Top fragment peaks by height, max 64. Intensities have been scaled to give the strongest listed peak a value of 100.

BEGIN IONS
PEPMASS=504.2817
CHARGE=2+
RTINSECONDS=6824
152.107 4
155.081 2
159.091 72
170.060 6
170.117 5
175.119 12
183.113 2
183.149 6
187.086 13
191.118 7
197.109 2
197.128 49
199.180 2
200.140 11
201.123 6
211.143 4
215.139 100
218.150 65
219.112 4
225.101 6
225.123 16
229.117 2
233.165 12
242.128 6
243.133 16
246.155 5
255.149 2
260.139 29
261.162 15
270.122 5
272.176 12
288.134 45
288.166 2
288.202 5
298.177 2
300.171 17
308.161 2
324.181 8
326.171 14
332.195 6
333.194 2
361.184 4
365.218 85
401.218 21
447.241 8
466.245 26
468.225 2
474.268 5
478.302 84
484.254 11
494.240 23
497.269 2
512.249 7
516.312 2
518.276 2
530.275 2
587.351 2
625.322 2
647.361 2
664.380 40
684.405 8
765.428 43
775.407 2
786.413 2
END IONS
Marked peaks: immonium W = 159.091, internal FA-CO = 191.118, y(2)-H2O = 200.140, y(2)-NH3 = 201.123, a(2) = 215.139, y(2) = 218.150, internal FA = 219.112, b(2)-H2O = 225.123, b(2) = 243.133, internal TW-CO = 260.139, internal TW-H2O = 270.122, internal WL-CO = 272.176, internal TW = 288.134, internal WL = 300.171, y(5)-NH3++ = 324.181, b(3)-H2O = 326.171, internal LFA = 332.195, y(3) = 365.218, internal LTW = 401.218, internal WLF = 447.241, y(4) = 478.302, b(4)-H2O = 512.249, internal WLFA = 518.276, y(5) = 664.380, y(6) = 765.428
Peptide: ELTWLFAK
ID confidence: near certain, 99%
Mods: none
Formula: C50H74N10O12
Theoretical neutral mass: 1006.5488 Da
Intensity explained: 74%
Bonds covered: 5 of 7
Protein: ATP-dependent RNA helicase, DEAD/DEAH box family (SPO3833, Q5LLT8)
Residues: 87-94
Taxon: Ruegeria pomeroyi
Observed mass: 1006.549 Da
Order not fixed by the main ion series: E1-L2, A7-K8

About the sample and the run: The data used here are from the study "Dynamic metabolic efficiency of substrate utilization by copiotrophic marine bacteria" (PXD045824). The study covers Alteromonas macleodii and Ruegeria pomeroyi DSS-3. Sample details: strain: DSS-3; material: cells; medium: acetate. The enzyme used for digestion was trypsin. These spectra were measured on Orbitrap Fusion.